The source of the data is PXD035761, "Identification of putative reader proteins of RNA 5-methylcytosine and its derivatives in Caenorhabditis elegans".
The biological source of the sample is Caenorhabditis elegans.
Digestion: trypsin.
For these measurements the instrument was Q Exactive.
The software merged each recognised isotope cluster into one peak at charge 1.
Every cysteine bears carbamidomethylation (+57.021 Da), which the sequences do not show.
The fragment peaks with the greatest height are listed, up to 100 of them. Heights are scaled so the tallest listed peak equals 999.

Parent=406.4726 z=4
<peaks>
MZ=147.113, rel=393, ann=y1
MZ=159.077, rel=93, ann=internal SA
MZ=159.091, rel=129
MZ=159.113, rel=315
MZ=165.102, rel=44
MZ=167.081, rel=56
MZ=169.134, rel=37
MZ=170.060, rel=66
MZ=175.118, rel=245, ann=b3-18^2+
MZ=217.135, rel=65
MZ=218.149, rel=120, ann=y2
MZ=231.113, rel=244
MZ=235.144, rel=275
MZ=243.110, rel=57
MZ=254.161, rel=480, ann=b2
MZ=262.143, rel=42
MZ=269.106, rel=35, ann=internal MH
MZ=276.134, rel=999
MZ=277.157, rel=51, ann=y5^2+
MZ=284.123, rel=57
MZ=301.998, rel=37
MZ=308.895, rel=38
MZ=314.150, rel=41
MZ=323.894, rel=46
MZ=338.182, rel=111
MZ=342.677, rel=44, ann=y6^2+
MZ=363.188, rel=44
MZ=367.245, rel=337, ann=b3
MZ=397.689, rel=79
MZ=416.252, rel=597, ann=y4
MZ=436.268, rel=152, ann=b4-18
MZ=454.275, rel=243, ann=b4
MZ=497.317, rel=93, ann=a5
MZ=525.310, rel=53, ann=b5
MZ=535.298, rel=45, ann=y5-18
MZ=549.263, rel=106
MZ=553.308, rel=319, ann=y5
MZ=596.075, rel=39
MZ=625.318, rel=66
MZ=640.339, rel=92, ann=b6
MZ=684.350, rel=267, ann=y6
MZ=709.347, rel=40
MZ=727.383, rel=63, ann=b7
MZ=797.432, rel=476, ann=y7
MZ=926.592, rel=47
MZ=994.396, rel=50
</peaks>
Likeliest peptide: RPISADSVIMHPTAK (confident, 99%)
Modified residues: none; Formula: C70H119N21O21S; Matched intensity: 57%; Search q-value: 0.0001; Taxon: Caenorhabditis elegans; Precursor neutral mass: 1621.861 Da; Order taken from the database: R1-P2, P12-T13